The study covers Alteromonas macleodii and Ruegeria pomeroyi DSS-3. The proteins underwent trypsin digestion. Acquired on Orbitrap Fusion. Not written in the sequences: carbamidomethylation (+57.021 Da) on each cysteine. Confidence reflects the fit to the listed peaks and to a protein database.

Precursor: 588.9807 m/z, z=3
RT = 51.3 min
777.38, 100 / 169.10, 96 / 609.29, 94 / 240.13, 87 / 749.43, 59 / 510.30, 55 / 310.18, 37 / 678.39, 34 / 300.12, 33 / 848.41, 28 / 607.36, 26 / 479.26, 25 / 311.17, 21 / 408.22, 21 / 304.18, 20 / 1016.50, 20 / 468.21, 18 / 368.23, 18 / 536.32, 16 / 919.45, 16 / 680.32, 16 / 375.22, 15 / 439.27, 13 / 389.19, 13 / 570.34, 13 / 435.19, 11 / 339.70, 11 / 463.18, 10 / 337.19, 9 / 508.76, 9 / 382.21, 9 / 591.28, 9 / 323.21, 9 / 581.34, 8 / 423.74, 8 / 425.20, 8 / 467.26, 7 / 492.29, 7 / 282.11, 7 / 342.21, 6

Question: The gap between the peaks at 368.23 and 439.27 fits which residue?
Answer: That is a gap of 71.04, so it matches alanine (A) (residue mass 71.04).

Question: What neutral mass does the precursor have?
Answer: A neutral mass of 1763.920 Da follows from (m/z − 1.00728) × 3.

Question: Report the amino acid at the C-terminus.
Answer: Lysine, written K.

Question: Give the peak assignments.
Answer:
310.18  y2
425.20  y3
609.29  y5
680.32  y6
777.38  y7
389.19  y7(2+)
848.41  y8
919.45  y9
1016.50  y10
508.76  y10(2+)
368.23  b4
439.27  b5
510.30  b6
607.36  b7
304.18  b7(2+)
678.39  b8
339.70  b8(2+)
749.43  b9
375.22  b9(2+)
423.74  b10(2+)
591.28  y5-H2O
492.29  b6-H2O
169.10  int(PA)
240.13  int(PAA)
282.11  int(PSD-H2O)
300.12  int(PSD)
311.17  int(AAPA)
337.19  int(PAAP)
408.22  int(PAAPA)
463.18  int(PSDY)
468.21  int(PAPSD)
479.26  int(PAAPAA)

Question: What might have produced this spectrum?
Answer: AAKPAAPAAPAAPAPSDYK (0.99)

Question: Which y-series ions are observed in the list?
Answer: y2, y3, y5, y6, y7, y8, y9 and y10.

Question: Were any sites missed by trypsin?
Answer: No.